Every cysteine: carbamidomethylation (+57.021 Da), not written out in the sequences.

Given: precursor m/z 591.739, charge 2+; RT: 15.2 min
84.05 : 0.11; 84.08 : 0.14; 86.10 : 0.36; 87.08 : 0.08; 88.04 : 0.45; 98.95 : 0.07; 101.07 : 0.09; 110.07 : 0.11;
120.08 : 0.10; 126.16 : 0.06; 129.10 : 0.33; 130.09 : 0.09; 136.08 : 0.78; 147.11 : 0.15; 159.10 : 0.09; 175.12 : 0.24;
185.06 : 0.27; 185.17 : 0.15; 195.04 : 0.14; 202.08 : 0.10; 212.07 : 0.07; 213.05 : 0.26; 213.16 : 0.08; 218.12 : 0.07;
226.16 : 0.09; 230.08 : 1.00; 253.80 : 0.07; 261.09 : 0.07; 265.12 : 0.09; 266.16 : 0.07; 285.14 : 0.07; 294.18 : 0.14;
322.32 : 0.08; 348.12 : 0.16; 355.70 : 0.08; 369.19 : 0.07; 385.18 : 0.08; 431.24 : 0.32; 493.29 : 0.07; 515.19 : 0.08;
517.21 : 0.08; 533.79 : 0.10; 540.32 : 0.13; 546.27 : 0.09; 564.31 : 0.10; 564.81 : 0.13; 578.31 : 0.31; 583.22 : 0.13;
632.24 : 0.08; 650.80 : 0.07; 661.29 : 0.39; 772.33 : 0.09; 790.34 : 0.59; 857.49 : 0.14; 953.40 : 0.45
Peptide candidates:
1) DNYEDDHFK, probability 99%
Formula: C51H67N13O20
Calculated monoisotopic mass: 1181.4625 Da
Matched intensity: 62%
Protein match: ELKS/Rab6-interacting/CAST family member 1 (ERC1, Q8IUD2)
Residues: 985-993
Neutral mass: 1181.463 Da
Order not fixed by the main ion series: D1-N2
Assignments:
84.05 : 0.11 immonium E-H2O; 84.08 : 0.14 immonium K-NH3; 86.10 : 0.36 ?; 87.08 : 0.08 ?; 88.04 : 0.45 a1; 98.95 : 0.07 ?; 101.07 : 0.09 ?; 110.07 : 0.11 immonium H;
120.08 : 0.10 immonium F; 126.16 : 0.06 ?; 129.10 : 0.33 y1-H2O; 130.09 : 0.09 y1-NH3; 136.08 : 0.78 immonium Y; 147.11 : 0.15 y1; 159.10 : 0.09 ?; 175.12 : 0.24 ?;
185.06 : 0.27 ?; 185.17 : 0.15 ?; 195.04 : 0.14 ?; 202.08 : 0.10 a2; 212.07 : 0.07 b2-H2O; 213.05 : 0.26 b2-NH3; 213.16 : 0.08 ?; 218.12 : 0.07 ?;
226.16 : 0.09 ?; 230.08 : 1.00 b2; 253.80 : 0.07 ?; 261.09 : 0.07 ?; 265.12 : 0.09 y4-NH3(2+); 266.16 : 0.07 ?; 285.14 : 0.07 ?; 294.18 : 0.14 y2;
322.32 : 0.08 ?; 348.12 : 0.16 ?; 355.70 : 0.08 ?; 369.19 : 0.07 ?; 385.18 : 0.08 ?; 431.24 : 0.32 y3; 493.29 : 0.07 ?; 515.19 : 0.08 internal DDHF;
517.21 : 0.08 ?; 533.79 : 0.10 ?; 540.32 : 0.13 ?; 546.27 : 0.09 y4; 564.31 : 0.10 ?; 564.81 : 0.13 ?; 578.31 : 0.31 ?; 583.22 : 0.13 precursor-NH3(2+);
632.24 : 0.08 ?; 650.80 : 0.07 ?; 661.29 : 0.39 y5; 772.33 : 0.09 y6-H2O; 790.34 : 0.59 y6; 857.49 : 0.14 ?; 953.40 : 0.45 y7

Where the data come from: The sample comes from Homo sapiens. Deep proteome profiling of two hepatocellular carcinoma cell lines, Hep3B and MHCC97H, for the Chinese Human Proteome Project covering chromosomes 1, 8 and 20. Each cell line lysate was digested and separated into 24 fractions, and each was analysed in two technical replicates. Sample details: run type: fraction series; strain: Hep3B; material: cells; health: hepatocellular carcinoma; method: Q Exactive, data-dependent LC-MS/MS; fraction: fraction 6. Fragmentation = HCD.